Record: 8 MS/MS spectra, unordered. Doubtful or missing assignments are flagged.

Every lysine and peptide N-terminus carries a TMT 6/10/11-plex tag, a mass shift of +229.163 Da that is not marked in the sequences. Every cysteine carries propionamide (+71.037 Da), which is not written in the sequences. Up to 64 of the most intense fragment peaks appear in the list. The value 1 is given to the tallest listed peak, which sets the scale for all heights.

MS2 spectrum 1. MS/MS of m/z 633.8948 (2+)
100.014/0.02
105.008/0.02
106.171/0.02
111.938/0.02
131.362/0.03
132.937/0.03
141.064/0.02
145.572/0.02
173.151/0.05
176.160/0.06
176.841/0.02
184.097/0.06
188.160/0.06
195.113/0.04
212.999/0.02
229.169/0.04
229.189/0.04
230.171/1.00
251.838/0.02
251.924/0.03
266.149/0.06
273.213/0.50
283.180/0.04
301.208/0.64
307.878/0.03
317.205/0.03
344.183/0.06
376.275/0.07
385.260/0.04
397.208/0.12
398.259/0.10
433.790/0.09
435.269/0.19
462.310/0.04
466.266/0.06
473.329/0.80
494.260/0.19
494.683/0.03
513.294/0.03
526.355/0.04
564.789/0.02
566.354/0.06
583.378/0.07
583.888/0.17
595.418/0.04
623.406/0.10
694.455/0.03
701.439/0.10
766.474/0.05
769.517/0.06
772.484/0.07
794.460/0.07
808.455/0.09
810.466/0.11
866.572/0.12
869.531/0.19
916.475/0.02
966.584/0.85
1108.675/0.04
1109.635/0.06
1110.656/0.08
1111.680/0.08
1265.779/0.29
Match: none found
Observed mass: 1265.775 Da

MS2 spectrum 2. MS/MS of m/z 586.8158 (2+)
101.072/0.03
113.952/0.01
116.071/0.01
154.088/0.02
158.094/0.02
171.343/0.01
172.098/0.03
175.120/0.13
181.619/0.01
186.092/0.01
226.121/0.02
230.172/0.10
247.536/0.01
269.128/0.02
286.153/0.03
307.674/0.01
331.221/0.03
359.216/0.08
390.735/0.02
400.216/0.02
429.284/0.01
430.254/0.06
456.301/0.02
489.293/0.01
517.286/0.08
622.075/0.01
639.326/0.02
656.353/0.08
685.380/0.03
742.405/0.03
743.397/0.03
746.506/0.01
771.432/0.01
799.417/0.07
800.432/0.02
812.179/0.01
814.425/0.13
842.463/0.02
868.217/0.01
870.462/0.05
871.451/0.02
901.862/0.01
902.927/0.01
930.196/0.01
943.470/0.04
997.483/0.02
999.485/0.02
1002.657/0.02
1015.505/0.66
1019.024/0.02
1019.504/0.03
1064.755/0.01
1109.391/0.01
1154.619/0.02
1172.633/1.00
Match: EASPAGGAQR
Match confidence: 95%
Modified residues: only the fixed ones | Molecular formula: C45[13C]4H82N15[15N]O17 | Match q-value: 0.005 | Observed mass: 1171.617 Da
Matched peaks: 101.072 is Q immonium | 158.094 is y1-NH3 | 175.120 is y1 | 226.121 is int(PAG) | 230.172 is intact tag | 286.153 is y2-NH3 | 331.221 is a1 | 359.216 is b1 | 430.254 is b2 | 489.293 is a3 | 517.286 is b3 | 639.326 is y7-NH3 | 656.353 is y7 | 685.380 is b5 | 742.405 is b6 | 771.432 is a7 | 799.417 is b7 | 814.425 is y9 | 842.463 is a8 | 870.462 is b8 | 1172.633 is precursor

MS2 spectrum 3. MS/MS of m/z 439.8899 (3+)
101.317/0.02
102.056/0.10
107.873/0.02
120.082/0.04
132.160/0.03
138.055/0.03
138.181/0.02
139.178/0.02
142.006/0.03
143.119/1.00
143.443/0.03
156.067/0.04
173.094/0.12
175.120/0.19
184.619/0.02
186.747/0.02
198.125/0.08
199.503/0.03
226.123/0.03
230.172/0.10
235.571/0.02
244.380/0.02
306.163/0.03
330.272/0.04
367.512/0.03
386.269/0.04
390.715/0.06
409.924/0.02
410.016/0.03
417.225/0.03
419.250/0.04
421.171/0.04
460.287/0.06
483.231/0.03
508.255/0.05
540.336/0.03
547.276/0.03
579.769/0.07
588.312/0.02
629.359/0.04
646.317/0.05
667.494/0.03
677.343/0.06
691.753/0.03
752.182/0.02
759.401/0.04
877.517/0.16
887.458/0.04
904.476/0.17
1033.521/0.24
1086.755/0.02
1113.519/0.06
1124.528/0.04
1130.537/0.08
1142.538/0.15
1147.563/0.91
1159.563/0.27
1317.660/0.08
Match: no peptide assigned
Observed mass: 1316.648 Da

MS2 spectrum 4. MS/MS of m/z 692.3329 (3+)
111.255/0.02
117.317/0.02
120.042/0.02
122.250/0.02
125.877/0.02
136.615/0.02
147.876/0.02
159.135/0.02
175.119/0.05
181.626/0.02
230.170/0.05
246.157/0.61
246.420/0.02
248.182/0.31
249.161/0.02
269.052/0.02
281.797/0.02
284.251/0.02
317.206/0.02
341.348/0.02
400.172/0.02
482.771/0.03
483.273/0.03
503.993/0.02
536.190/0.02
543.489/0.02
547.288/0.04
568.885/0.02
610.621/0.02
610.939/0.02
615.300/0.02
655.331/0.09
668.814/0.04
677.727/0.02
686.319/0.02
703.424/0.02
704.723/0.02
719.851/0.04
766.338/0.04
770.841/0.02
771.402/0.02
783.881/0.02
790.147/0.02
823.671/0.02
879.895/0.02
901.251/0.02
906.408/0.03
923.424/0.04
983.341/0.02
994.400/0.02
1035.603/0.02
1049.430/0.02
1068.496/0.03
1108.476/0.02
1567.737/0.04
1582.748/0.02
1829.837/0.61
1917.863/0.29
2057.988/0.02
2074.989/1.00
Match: unassigned
Observed mass: 2073.977 Da

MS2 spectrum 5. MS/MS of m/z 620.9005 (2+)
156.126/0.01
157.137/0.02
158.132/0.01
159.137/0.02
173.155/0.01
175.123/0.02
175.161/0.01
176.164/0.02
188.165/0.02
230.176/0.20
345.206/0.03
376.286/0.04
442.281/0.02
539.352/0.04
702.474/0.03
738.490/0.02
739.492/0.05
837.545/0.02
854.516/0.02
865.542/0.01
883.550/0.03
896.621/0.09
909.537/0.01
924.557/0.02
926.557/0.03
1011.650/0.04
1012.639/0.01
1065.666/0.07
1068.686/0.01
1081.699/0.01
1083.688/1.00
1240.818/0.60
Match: not identified
Observed mass: 1239.786 Da

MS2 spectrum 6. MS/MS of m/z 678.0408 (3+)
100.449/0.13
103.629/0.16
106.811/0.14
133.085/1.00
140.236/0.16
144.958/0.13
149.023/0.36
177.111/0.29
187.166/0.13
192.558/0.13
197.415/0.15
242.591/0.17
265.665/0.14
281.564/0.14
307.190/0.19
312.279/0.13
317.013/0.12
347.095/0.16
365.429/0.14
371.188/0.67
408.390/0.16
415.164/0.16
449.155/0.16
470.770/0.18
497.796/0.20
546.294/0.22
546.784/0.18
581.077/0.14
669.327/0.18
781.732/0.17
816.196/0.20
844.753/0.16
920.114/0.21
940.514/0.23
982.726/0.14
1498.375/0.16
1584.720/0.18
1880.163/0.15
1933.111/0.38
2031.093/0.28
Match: no confident match
Observed mass: 2031.101 Da

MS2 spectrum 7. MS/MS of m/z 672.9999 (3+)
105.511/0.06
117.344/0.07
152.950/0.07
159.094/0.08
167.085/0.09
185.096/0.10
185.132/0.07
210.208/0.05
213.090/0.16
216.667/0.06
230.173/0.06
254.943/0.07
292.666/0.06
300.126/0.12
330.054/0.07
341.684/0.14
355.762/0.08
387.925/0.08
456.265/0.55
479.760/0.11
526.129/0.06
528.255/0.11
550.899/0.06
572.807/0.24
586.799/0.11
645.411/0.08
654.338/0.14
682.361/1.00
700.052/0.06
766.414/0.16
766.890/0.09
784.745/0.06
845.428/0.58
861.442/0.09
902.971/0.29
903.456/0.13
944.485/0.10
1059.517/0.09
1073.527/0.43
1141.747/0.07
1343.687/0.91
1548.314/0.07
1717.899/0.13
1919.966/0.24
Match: no confident match
Observed mass: 2015.978 Da

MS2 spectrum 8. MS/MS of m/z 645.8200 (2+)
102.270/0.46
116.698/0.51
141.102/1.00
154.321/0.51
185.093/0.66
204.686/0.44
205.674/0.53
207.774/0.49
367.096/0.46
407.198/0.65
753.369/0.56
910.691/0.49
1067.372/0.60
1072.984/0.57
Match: unidentified
Observed mass: 1289.625 Da

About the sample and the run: Sample from Mus musculus. Digestion was done with trypsin. Instrument: LTQ Orbitrap Velos. Fragments with a clear isotope pattern were recalculated as singly charged ions.